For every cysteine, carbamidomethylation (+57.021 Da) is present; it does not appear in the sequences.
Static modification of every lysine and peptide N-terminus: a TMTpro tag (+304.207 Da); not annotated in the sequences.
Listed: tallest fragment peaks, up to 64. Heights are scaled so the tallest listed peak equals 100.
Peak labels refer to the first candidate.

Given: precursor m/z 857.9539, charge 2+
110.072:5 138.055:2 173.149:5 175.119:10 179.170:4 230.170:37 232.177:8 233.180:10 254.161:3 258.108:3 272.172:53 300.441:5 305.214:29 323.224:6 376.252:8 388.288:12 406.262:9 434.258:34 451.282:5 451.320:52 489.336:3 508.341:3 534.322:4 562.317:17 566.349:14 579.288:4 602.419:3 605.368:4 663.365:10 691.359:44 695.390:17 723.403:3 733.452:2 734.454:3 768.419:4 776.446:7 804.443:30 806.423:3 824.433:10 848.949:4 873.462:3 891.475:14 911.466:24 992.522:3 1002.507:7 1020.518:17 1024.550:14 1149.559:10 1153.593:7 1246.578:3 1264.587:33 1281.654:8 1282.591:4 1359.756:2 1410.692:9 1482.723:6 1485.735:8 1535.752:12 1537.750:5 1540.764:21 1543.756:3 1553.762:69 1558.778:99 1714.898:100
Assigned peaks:
y1: 451.320
y2: 566.349
y3: 695.390
y4: 824.433
y5: 911.466
y6: 1024.550
y7: 1153.593
y8: 1281.654
b1: 434.258
b2: 562.317
b3: 691.359
b4: 804.443
b5: 891.475
b6: 1020.518
b7: 1149.559
b8: 1264.587
y4-H2O: 806.423
b5-H2O: 873.462
b6-H2O: 1002.507
b8-H2O: 1246.578
a1: 406.262
a2: 534.322
a3: 663.365
a4: 776.446
a6: 992.522
precursor-H2O²⁺: 848.949
precursor: 1714.898
internal-QE: 258.108
tag ion: 305.214
Leading candidate: EQELSEEDK (99%)
PTMs: only the fixed ones
Mass error: +0.8 ppm
Explained intensity: 55%
Bond coverage: 8 of 8
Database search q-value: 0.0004
Organism: Homo sapiens
Residues whose order the peaks leave open: none

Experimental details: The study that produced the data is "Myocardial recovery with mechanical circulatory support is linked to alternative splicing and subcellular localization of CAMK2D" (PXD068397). The sample was taken from Homo sapiens. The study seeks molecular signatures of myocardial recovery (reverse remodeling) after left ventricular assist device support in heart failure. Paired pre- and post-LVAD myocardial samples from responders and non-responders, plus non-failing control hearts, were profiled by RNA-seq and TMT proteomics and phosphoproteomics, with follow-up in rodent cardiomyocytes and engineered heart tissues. Cleaved with trypsin. Spectra from Q Exactive HF-X. Processing: isotope clusters collapsed and converted to charge 1; other peaks left as measured.